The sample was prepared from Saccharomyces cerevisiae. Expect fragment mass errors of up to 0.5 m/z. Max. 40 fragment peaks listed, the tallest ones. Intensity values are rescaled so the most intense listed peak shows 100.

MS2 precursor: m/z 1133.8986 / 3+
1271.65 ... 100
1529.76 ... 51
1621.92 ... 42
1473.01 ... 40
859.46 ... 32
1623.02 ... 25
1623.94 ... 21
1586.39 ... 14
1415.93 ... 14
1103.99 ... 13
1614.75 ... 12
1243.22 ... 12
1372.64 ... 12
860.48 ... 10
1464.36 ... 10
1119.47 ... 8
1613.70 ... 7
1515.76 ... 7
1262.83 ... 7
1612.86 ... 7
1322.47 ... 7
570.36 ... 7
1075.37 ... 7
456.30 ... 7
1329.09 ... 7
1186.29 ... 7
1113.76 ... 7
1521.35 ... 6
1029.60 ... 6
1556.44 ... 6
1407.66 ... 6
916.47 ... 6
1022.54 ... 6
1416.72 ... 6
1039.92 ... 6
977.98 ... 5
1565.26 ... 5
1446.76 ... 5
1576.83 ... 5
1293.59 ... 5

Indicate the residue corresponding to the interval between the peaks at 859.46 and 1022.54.
A gap of 163.08 fits tyrosine (Y), residue mass 163.06.

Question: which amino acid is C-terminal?
Arginine, R.

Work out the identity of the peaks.
916.47 = y8 | 1029.60 = y9 +L | 1446.76 = y13 | 1075.37 = y19^2+ | 1329.09 = y23^2+ | 1372.64 = y24^2+ +S | 1415.93 = y25^2+ +S | 1473.01 = y26^2+ +N | 456.30 = b2 +[TMT6plex]-LL | 570.36 = b3 +N | 859.46 = b6 +SSD | 1022.54 = b7 +Y | 1322.47 = b10 +TQA | 1186.29 = b19^2+ | 1407.66 = b23^2+ | 860.48 = b6 isotope

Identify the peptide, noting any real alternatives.
[TMT6plex]-LLNSSDYTQASVC[Carbamidomethyl]REC[Carbamidomethyl]GSILTTQQSVPR
Confidence: confident, 99%

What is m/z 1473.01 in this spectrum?
That's y26^2+ at m/z 1473.01, in other words the last 26 residues (NSSDYTQASVCRECGSILTTQQSVPR), charge 2+.

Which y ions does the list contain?
y8, y9, y13, y19, y23, y24, y25 and y26.

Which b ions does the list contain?
b2, b3, b6, b7, b10, b19 and b23.

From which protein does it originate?
DNA-directed RNA polymerase I subunit RPA135 (RPA135, P22138), residues 1092 to 1119.